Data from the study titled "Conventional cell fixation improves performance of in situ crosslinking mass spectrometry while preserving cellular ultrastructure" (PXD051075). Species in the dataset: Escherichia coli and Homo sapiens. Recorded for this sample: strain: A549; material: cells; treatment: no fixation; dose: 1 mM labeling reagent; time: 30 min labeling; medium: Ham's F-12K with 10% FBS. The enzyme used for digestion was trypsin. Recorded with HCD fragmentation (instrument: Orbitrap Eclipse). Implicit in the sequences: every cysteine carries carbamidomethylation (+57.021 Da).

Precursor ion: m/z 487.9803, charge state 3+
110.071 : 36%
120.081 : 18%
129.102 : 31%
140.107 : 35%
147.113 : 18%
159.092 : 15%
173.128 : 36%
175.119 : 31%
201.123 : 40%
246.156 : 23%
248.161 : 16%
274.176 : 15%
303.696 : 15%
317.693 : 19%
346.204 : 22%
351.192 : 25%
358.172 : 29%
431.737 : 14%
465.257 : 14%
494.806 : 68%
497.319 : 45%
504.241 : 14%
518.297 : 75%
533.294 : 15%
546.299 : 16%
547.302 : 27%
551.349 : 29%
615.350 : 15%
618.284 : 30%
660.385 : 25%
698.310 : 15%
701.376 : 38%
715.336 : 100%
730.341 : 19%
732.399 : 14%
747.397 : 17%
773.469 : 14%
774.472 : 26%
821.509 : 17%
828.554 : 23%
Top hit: RVALGHGLK[+56.0262]LLTK
Reliability: fairly confident, 85%
Molecular formula: C67H120N20O16
Theoretical neutral mass: 1460.9191 Da
Precursor error: -0.0 ppm
Matched intensity: 30%
Protein match: FACT complex subunit SSRP1 (SSRP1, Q08945)
Protein positions: 55-67
Protein's organism: Homo sapiens
Measured neutral mass: 1460.919 Da
Stretches of unproven order: R1-G5, L8-K9
Fragment assignments:
m/z 110.071: immonium H
m/z 120.081: b2-NH3^2+
m/z 129.102: y1-H2O
m/z 147.113: y1
m/z 248.161: y2
m/z 317.693: b6^2+
m/z 346.204: b7^2+
m/z 494.806: b9^2+
m/z 497.319: b5
m/z 551.349: b10^2+
m/z 828.554: y7